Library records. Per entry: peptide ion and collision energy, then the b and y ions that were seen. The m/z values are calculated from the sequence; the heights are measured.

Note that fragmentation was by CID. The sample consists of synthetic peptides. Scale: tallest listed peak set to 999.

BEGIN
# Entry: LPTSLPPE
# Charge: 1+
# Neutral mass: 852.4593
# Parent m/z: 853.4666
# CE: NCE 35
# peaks
245.113 [60] (y2)
342.166 [999] (y3)
399.224 [60] (b4)
455.250 [20] (y4)
512.308 [230] (b5)
609.361 [130] (b6)
643.330 [10] (y6)
740.383 [40] (y7)
END

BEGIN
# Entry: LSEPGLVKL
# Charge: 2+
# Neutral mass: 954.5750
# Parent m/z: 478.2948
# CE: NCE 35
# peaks
201.123 [140] (b2)
260.197 [500] (y2)
313.715 [50] (y6(2+))
330.166 [150] (b3)
359.265 [100] (y3)
378.237 [40] (y7(2+))
412.747 [519] (b8(2+))
421.753 [340] (y8(2+))
427.219 [50] (b4)
472.349 [200] (y4)
484.240 [20] (b5)
529.371 [40] (y5)
597.324 [100] (b6)
626.424 [999] (y6)
696.393 [490] (b7)
755.466 [390] (y7)
824.488 [190] (b8)
842.498 [160] (y8)
END

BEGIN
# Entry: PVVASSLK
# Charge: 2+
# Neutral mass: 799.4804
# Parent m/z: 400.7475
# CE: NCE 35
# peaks
147.113 [10] (y1)
197.128 [270] (b2)
296.197 [70] (b3)
367.234 [20] (b4)
434.261 [30] (y4)
505.298 [160] (y5)
604.366 [999] (y6)
703.435 [100] (y7)
END

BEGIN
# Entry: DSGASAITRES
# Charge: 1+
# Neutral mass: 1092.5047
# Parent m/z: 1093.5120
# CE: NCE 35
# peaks
602.278 [20] (b7)
859.427 [50] (b9)
891.453 [50] (y9)
978.485 [999] (y10)
988.469 [150] (b10)
END

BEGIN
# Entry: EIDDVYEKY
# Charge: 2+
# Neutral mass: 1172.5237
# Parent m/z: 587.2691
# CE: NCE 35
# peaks
182.081 [230] (y1)
243.134 [30] (b2)
301.645 [130] (y4(2+))
310.176 [280] (y2)
439.219 [330] (y3)
466.206 [539] (y7(2+))
473.188 [20] (b4)
496.732 [100] (b8(2+))
522.748 [20] (y8(2+))
572.256 [60] (b5)
602.282 [999] (y4)
701.350 [150] (y5)
735.320 [30] (b6)
816.377 [90] (y6)
864.362 [70] (b7)
931.404 [200] (y7)
992.457 [50] (b8)
END

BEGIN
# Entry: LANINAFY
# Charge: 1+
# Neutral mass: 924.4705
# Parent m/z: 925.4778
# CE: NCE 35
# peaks
299.171 [51] (b3)
329.150 [21] (y2)
412.255 [51] (b4)
514.230 [62] (y4)
526.298 [93] (b5)
597.336 [453] (b6)
627.314 [21] (y5)
741.357 [93] (y6)
744.404 [999] (b7)
END

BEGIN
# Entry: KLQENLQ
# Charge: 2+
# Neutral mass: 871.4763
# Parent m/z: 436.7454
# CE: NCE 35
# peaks
147.076 [354] (y1)
242.186 [113] (b2)
260.160 [258] (y2)
307.169 [32] (b5(2+))
363.711 [97] (b6(2+))
370.245 [612] (b3)
374.203 [81] (y3)
499.287 [145] (b4)
503.246 [322] (y4)
613.330 [242] (b5)
631.305 [193] (y5)
726.414 [999] (b6)
END

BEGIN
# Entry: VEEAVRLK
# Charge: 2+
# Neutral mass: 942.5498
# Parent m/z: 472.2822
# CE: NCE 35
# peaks
147.113 [60] (y1)
229.118 [440] (b2)
258.187 [30] (y4(2+))
260.197 [60] (y2)
293.705 [10] (y5(2+))
342.687 [20] (b6(2+))
358.161 [370] (b3)
399.229 [20] (b7(2+))
416.298 [200] (y3)
422.748 [370] (y7(2+))
429.198 [100] (b4)
515.366 [210] (y4)
528.266 [20] (b5)
586.404 [400] (y5)
684.367 [90] (b6)
715.446 [999] (y6)
797.452 [120] (b7)
844.489 [100] (y7)
END